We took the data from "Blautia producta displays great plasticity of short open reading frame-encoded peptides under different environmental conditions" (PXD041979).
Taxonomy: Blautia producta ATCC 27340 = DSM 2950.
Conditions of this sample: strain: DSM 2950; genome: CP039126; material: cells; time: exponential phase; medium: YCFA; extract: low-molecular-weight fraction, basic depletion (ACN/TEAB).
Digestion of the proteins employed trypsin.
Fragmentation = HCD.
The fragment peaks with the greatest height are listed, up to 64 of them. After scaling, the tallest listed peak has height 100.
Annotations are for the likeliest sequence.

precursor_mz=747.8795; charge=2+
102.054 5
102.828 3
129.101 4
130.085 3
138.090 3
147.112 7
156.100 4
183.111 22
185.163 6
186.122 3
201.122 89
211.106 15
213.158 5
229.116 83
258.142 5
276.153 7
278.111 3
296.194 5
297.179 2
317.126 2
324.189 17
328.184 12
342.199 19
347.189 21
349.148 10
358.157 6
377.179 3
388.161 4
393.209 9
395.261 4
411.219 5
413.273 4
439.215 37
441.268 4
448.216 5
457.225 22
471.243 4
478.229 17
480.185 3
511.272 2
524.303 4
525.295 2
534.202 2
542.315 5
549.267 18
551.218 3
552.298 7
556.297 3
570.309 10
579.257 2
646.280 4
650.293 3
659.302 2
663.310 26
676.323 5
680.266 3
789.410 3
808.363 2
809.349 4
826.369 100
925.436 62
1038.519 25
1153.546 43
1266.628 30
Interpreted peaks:
147.112 y1 +K
276.153 y2 +E
347.189 y3 +A
478.229 y4 +M
549.267 y5 +A
663.310 y6 +N
826.369 y7 +Y
925.436 y8 +V
1038.519 y9 +L
1153.546 y10 +D
1266.628 y11 +L
229.116 b2 +EV
342.199 b3 +L
457.225 b4 +D
570.309 b5 +L
129.101 y1-H2O
130.085 y1-NH3
258.142 y2-H2O
646.280 y6-NH3
808.363 y7-H2O
809.349 y7-NH3
211.106 b2-H2O
324.189 b3-H2O
439.215 b4-H2O
552.298 b5-H2O
102.054 a1
201.122 a2
542.315 a5
185.163 internal-VL-CO
213.158 internal-VL
278.111 internal-YN
317.126 internal-NAM
328.184 internal-VLD
349.148 internal-YNA
377.179 internal-VYN
388.161 internal-NAMA
441.268 internal-VLDL
448.216 internal-VYNA
480.185 internal-YNAM
Peptide call: EVLDLVYNAMAEK [very high]
Molecular formula: C66H107N15O22S
Monoisotopic mass: 1493.7436 Da
Mass error: +0.6 ppm
Share of listed intensity explained: 87%
Organism: Blautia producta
Observed mass: 1493.744 Da
Stretches of unproven order: E1-V2